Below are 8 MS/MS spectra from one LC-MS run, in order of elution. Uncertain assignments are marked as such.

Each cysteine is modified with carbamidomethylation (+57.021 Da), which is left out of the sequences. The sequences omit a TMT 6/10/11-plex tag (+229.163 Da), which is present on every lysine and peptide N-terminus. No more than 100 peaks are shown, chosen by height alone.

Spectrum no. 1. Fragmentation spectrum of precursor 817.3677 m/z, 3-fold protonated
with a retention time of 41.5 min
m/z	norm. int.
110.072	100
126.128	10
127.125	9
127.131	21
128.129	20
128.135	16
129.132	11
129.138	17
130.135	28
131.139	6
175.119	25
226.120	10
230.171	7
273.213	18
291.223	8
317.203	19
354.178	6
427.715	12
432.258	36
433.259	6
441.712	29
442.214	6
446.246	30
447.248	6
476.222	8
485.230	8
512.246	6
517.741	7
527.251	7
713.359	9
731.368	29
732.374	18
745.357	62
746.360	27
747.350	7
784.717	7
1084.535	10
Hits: {"SEPSDHST(ph)QSPQQPSN(deam)GSLR via the M+1 peak": "high"}
Chemical formula: C93[13C]4H155N29[15N]O42P
Fragment ions:
175.119	y1
432.258	y4
731.368	y7
1084.535	y10
317.203	b1
446.246	b2
745.357	b5
441.712	b6^2+
485.230	b7^2+
713.359	y7-H2O
476.222	b7-H2O^2+
226.120	PQ internal
354.178	PQQ internal
110.072	imm H
230.171	whole tag
126.128	reporter
127.125	reporter
127.131	reporter
128.129	reporter
128.135	reporter
129.132	reporter
129.138	reporter
130.135	reporter
131.139	reporter
433.259	y4 isotope
442.214	b6^2+ isotope
447.248	b2 isotope
732.374	y7 isotope
746.360	b5 isotope

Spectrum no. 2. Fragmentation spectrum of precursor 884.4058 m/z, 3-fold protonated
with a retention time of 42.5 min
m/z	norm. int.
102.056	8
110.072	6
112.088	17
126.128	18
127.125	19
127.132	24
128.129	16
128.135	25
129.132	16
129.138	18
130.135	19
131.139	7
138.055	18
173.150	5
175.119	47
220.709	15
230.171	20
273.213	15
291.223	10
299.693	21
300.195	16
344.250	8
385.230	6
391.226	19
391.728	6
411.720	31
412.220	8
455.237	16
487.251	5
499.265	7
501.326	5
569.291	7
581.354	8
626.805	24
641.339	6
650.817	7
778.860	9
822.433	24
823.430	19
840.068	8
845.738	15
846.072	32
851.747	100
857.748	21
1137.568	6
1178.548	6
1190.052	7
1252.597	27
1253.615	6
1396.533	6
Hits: {"RASYDSVEDSSESENS(ph)PVARR via the M+1 peak": "moderate"}
Fragment ions:
175.119	y1
501.326	y4
299.693	y5^2+
822.433	b5
411.720	b5^2+
455.237	b6^2+
1137.568	b8
569.291	b8^2+
1252.597	b9
626.805	b9^2+
385.230	y3-NH3
581.354	y5-NH3
391.226	y7-H3PO4^2+
499.265	y9-H3PO4^2+
650.817	y12-H3PO4^2+
102.056	imm E
112.088	imm R-NH3
230.171	whole tag
126.128	reporter
127.125	reporter
127.132	reporter
128.129	reporter
128.135	reporter
129.132	reporter
129.138	reporter
130.135	reporter
131.139	reporter
300.195	y5^2+ isotope
391.728	y7-H3PO4^2+ isotope
412.220	b5^2+ isotope
823.430	b5 isotope

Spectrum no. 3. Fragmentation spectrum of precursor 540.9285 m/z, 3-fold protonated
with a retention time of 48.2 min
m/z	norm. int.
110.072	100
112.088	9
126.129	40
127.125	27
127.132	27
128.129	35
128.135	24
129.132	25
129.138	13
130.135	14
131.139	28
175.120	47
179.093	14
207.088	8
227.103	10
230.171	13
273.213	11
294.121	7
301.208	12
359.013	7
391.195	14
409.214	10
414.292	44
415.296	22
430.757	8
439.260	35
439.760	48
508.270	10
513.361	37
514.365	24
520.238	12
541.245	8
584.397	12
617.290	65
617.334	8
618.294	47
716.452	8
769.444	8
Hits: {"ALVADS(ph)HPESER via the M+1 peak": "very high"}
Chemical formula: C62[13C]4H108N18[15N]O26P
Fragment ions:
175.120	y1
391.195	y3
520.238	y4
617.290	y5
301.208	b1
414.292	b2
513.361	b3
584.397	b4
273.213	a1
227.103	PE internal
110.072	imm H
112.088	imm R-NH3
230.171	whole tag
126.129	reporter
127.125	reporter
127.132	reporter
128.129	reporter
128.135	reporter
129.132	reporter
129.138	reporter
130.135	reporter
131.139	reporter
415.296	b2 isotope
514.365	b3 isotope
618.294	y5 isotope

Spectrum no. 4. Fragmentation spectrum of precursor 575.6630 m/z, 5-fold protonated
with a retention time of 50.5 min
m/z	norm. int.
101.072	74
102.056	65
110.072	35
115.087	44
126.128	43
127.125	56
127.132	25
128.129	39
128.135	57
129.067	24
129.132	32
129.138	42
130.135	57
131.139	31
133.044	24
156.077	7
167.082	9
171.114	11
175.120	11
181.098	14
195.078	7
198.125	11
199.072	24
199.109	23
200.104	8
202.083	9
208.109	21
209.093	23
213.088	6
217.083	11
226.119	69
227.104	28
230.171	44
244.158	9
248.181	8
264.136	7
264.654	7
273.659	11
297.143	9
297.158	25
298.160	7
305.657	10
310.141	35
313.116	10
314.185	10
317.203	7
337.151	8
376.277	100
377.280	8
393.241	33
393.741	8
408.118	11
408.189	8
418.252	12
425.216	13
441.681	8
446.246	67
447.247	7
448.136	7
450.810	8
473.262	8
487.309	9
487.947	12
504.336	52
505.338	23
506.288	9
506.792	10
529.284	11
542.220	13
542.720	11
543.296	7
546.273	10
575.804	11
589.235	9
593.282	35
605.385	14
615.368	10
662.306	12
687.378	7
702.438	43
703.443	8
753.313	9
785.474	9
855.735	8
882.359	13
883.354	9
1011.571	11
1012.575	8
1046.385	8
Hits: {"SEM(ox)CENSEQPQAQPET(ph)PTQK via the M+1 peak": "high"}
Chemical formula: C108[13C]8H188N29[15N]2O47PS2
Fragment ions:
376.277	y1
504.336	y2
605.385	y3
702.438	y4
317.203	b1
446.246	b2
593.282	b3
753.313	b4
882.359	b5
487.309	y2-NH3
244.158	y2-NH3^2+
785.474	y5-H3PO4
393.241	y5-H3PO4^2+
1011.571	y7-H3PO4
506.288	y7-H3PO4^2+
546.273	y7-H2O^2+
529.284	b3-CH4SO
418.252	a2
297.158	PQA internal
408.118	PET(ph) internal
425.216	QPQA internal
101.072	imm Q
102.056	imm E
133.044	imm C(cam)
230.171	whole tag
126.128	reporter
127.125	reporter
127.132	reporter
128.129	reporter
128.135	reporter
129.132	reporter
129.138	reporter
130.135	reporter
131.139	reporter
298.160	PQA internal isotope
377.280	y1 isotope
393.741	y5-H3PO4^2+ isotope
447.247	b2 isotope
505.338	y2 isotope
506.792	y7-H3PO4^2+ isotope
703.443	y4 isotope
1012.575	y7-H3PO4 isotope

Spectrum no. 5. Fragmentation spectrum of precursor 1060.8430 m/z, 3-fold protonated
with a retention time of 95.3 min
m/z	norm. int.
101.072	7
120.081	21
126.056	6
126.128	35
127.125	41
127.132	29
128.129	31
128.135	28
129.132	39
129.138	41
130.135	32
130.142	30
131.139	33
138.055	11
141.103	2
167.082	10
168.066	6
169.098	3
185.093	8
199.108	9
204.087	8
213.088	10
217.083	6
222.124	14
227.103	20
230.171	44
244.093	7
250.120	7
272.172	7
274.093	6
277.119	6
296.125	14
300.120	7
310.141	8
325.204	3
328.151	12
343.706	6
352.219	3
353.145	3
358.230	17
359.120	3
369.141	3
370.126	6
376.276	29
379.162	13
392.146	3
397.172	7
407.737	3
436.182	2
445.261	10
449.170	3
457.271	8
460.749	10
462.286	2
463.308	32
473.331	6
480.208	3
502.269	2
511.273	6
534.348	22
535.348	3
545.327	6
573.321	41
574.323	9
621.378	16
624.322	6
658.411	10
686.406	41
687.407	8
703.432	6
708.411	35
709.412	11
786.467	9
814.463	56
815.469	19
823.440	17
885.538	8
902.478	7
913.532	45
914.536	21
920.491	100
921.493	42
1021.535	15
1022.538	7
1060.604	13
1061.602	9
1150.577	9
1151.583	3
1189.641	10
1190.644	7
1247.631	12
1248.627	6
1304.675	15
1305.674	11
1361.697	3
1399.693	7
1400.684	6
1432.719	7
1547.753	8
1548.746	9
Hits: {"QSQIQVFEDGADTTS(ph)LETPDSSASK via the M+1 peak": "very low", "QSQIQVFEDGADTT(ph)SLETPDSSASK via the M+1 peak": "very low", "QSQIQVFEDGADT(ph)TSLETPDSSASK via the M+1 peak": "very low"}
The peaks do not settle the modification site.
Fragment ions (best match):
376.276	y1
463.308	y2
534.348	y3
621.378	y4
708.411	y5
823.440	y6
920.491	y7
460.749	y7^2+
1021.535	y8
511.273	y8^2+
1150.577	y9
358.230	b1
445.261	b2
573.321	b3
686.406	b4
814.463	b5
913.532	b6
1189.641	b8
1304.675	b9
1361.697	b10
1432.719	b11
1547.753	b12
902.478	y7-H2O
502.269	y8-H2O^2+
545.327	a3
658.411	a4
786.467	a5
885.538	a6
185.093	PD-CO internal
199.108	TP internal
213.088	PD internal
217.083	DT internal
244.093	DGA internal
277.119	FE internal
300.120	PDS internal
310.141	ETP-H2O internal
328.151	ETP internal
359.120	DGAD internal
392.146	FED internal
449.170	FEDG internal
101.072	imm Q
120.081	imm F
230.171	whole tag
126.128	reporter
127.125	reporter
127.132	reporter
128.129	reporter
128.135	reporter
129.132	reporter
129.138	reporter
130.135	reporter
130.142	reporter
131.139	reporter
535.348	y3 isotope
574.323	b3 isotope
687.407	b4 isotope
709.412	y5 isotope
815.469	b5 isotope
914.536	b6 isotope
921.493	y7 isotope
1022.538	y8 isotope
1151.583	y9 isotope
1190.644	b8 isotope
1305.674	b9 isotope
1548.746	b12 isotope

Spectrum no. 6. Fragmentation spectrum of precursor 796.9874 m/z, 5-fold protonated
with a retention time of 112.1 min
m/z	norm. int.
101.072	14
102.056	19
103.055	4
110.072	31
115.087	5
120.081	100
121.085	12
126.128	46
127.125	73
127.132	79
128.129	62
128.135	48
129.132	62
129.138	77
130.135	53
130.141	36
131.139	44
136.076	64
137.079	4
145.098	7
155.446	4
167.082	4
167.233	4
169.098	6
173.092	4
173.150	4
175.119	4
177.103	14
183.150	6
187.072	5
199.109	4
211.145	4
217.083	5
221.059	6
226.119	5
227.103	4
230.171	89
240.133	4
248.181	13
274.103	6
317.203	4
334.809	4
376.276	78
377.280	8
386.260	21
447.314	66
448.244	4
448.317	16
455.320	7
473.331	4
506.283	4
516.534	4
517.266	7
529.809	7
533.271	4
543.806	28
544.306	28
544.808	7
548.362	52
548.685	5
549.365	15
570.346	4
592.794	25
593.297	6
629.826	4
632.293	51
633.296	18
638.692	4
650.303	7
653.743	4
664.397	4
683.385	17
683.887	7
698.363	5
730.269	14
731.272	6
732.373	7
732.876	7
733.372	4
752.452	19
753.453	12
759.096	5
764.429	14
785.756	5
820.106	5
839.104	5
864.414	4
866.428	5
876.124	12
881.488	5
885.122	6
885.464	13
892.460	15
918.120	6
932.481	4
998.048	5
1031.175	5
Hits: {"SMS(ph)DPKPLS(ph)PTADESSRAPFQYSEGFTAK via the M+2 peak": "moderate"}
Fragment ions:
376.276	y1
447.314	y2
548.362	y3
752.452	y5
881.488	y6
317.203	b1
448.244	b2
730.269	b4
592.794	b6^2+
517.266	b3-H3PO4
632.293	b4-H3PO4
543.806	b6-H3PO4^2+
732.373	b9-H3PO4^2+
145.098	TA-CO internal
169.098	AP internal
173.092	TA internal
183.150	PL-CO internal
187.072	AD internal
199.109	PT internal
211.145	PL internal
217.083	ES internal
274.103	SEG internal
455.320	PK internal
570.346	DPK internal
101.072	imm Q
102.056	imm E
120.081	imm F
136.076	imm Y
230.171	whole tag
126.128	reporter
127.125	reporter
127.132	reporter
128.129	reporter
128.135	reporter
129.132	reporter
129.138	reporter
130.135	reporter
130.141	reporter
131.139	reporter
121.085	imm F isotope
137.079	imm Y isotope
377.280	y1 isotope
448.317	y2 isotope
544.306	b6-H3PO4^2+ isotope
544.808	b6-H3PO4^2+ 2nd isotope
549.365	y3 isotope
593.297	b6^2+ isotope
633.296	b4-H3PO4 isotope
731.272	b4 isotope
732.876	b9-H3PO4^2+ isotope
733.372	b9-H3PO4^2+ 2nd isotope
753.453	y5 isotope

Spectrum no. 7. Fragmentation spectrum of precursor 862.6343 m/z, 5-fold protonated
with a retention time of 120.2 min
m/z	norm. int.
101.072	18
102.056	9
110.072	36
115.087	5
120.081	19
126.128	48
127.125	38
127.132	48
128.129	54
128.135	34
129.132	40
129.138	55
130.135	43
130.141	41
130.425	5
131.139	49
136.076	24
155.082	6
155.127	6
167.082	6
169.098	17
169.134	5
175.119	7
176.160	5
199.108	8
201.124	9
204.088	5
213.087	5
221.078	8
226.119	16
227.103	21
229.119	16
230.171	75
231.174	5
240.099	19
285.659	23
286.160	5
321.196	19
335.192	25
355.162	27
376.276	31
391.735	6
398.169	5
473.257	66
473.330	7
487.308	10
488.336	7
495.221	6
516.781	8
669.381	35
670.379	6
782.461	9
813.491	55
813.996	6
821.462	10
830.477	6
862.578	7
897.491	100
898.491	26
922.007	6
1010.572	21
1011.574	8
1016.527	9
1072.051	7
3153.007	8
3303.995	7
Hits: {"ENPVLDIVSNPEQSAVEQGDS(ph)NSSFNEHLKEK via the M+1 peak": "very low", "ENPVLDIVSNPEQSAVEQGDSNS(ph)SFNEHLKEK via the M+1 peak": "very low", "ENPVLDIVSNPEQSAVEQGDSNSS(ph)FNEHLKEK via the M+1 peak": "very low", "ENPVLDIVS(ph)NPEQSAVEQGDSNSSFNEHLKEK via the M+1 peak": "very low"}
The peaks do not settle the modification site.
Fragment ions (best match):
376.276	y1
488.336	y4^2+
473.257	b2
669.381	b4
782.461	b5
897.491	b6
1010.572	b7
487.308	y2-H2O
1016.527	y14-H3PO4^2+
199.108	PE-CO internal
201.124	LD-CO internal
227.103	PE internal
229.119	LD internal
355.162	PEQ internal
101.072	imm Q
102.056	imm E
110.072	imm H
120.081	imm F
230.171	whole tag
126.128	reporter
127.125	reporter
127.132	reporter
128.129	reporter
128.135	reporter
129.132	reporter
129.138	reporter
130.135	reporter
130.141	reporter
131.139	reporter
231.174	whole tag isotope
670.379	b4 isotope
898.491	b6 isotope
1011.574	b7 isotope

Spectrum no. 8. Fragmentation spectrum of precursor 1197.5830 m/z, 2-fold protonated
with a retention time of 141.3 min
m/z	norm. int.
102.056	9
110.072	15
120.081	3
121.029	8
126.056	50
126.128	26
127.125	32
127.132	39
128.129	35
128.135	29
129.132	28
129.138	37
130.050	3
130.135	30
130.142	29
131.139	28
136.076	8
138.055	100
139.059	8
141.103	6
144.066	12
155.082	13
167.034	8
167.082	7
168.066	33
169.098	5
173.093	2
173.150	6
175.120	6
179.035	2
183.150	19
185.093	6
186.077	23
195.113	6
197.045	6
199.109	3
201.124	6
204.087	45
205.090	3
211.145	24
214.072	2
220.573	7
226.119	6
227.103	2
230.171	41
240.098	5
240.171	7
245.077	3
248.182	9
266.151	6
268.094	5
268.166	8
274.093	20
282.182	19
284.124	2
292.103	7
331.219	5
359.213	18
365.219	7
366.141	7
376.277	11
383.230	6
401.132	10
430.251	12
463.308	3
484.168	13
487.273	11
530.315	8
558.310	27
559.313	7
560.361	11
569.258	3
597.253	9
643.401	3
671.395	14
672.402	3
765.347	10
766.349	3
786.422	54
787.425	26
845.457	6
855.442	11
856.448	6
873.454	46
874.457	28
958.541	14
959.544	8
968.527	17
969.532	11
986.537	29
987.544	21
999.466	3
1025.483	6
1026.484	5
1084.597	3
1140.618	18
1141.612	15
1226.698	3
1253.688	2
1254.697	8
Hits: {"EAGALDSLPGIPLAT(ph)SSEDLE": "very low", "EAGALDSLPGIPLATS(ph)SEDLE": "very low", "EAGALDSLPGIPLATSS(ph)EDLE": "very low"}
The peaks do not settle the modification site.
Fragment ions (best match):
359.213	b1
430.251	b2
487.273	b3
558.310	b4
671.395	b5
786.422	b6
873.454	b7
986.537	b8
1140.618	b10
1253.688	b11
130.050	y1-H2O
855.442	b7-H2O
968.527	b8-H2O
331.219	a1
530.315	a4
643.401	a5
845.457	a7
958.541	a8
268.166	LPG internal
282.182	PLA internal
365.219	PGIP internal
366.141	LAT(ph) internal
102.056	imm E
230.171	whole tag
126.128	reporter
127.125	reporter
127.132	reporter
128.129	reporter
128.135	reporter
129.132	reporter
129.138	reporter
130.135	reporter
130.142	reporter
131.139	reporter
559.313	b4 isotope
672.402	b5 isotope
787.425	b6 isotope
856.448	b7-H2O isotope
874.457	b7 isotope
959.544	a8 isotope
969.532	b8-H2O isotope
987.544	b8 isotope
1141.612	b10 isotope

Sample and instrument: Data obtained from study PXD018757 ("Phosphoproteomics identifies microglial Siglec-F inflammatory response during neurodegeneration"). Sample from Mus musculus. Conditions of this sample: method: TMT labelled, phosphopeptide enrichment, LC-MS/MS. Cleaved with trypsin. These are HCD spectra.